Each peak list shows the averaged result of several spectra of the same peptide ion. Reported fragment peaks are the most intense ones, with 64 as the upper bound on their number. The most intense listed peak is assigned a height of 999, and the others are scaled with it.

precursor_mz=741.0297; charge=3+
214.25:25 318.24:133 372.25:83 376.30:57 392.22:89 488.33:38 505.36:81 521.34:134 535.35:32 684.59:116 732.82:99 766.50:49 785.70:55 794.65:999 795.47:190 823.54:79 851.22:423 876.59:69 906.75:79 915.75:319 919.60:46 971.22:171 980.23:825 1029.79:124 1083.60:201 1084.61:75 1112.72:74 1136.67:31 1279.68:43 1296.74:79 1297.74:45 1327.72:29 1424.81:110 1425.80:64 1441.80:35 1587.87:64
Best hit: YVEEIYGAGRPYGLFMGGGGK
Probability: 0.99
Elemental formula: C102H149N25O29S
Share of listed intensity explained: 82%
Bonds covered: 12 of 20
Peak labels:
* 794.65 = y16++
* 980.23 = y19++
* 851.22 = y17++
* 915.75 = y18++
* 1083.60 = y11
* 971.22 = y19-H2O++
* 521.34 = b4
* 318.24 = y4
* 1029.79 = y20++
* 684.59 = y14++
* 1424.81 = y15
* 392.22 = b3
* 1296.74 = y13
* 906.75 = y18-H2O++
* 823.54 = y9
* 1084.61 = y11 13C
* 1425.80 = y15 13C
* 1587.87 = y16
* 766.50 = y8
* 1297.74 = y13 13C
* 1279.68 = y13-NH3
* 488.33 = y6-H2O

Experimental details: Taxon: Zea mays. Peptide fragmentation: HCD. Fragment m/z values are accurate only to about 0.5.